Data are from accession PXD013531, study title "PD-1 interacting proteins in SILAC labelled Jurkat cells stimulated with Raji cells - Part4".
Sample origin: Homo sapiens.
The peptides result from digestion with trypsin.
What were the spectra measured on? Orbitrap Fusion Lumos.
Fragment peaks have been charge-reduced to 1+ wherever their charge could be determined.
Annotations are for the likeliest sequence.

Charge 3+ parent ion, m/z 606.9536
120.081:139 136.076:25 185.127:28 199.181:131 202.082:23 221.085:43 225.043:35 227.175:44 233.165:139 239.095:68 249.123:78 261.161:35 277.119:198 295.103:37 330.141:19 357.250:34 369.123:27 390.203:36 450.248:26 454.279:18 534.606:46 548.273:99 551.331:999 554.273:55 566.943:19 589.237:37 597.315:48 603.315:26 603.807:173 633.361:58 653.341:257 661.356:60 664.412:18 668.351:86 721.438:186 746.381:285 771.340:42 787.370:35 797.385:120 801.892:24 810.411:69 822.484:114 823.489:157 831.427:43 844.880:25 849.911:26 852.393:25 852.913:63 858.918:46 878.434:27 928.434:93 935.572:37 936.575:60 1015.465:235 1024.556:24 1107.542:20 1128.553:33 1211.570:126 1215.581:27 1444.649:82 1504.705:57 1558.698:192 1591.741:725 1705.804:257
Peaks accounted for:
185.127,y1 +R(+10.01)
450.248,y3 +QH
597.315,y4 +F
668.351,y5 +A
797.385,y6 +E
928.434,y7 +M
1015.465,y8 +S
1128.553,y9 +L
1215.581,y10 +S
1444.649,y12 +DN
1558.698,y13 +N
261.161,b2 +IF
771.340,y13-NH3++
844.880,y14-NH3++
787.370,b7-NH3
233.165,a2
120.081,Imm-F
Suggested sequence: IFNDNSLSMEAFQHR(+10.01)
Confidence in the match: high
Not ruled out: none found
PTMs: a heavy SILAC label on R15; Elemental formula: C72[13C]6H117N19[15N]4O25S; Precursor error: -0.3 ppm; Intensity explained: 22%; Cleavages seen: 11 of 14; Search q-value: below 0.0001; From protein: Signal transducer and activator of transcription 6 (STAT6, P42226); Protein positions: 481-495; Organism: Homo sapiens; Observed mass: 1817.839 Da; Order taken from the database: I1-F2, D4-N5, Q13-H14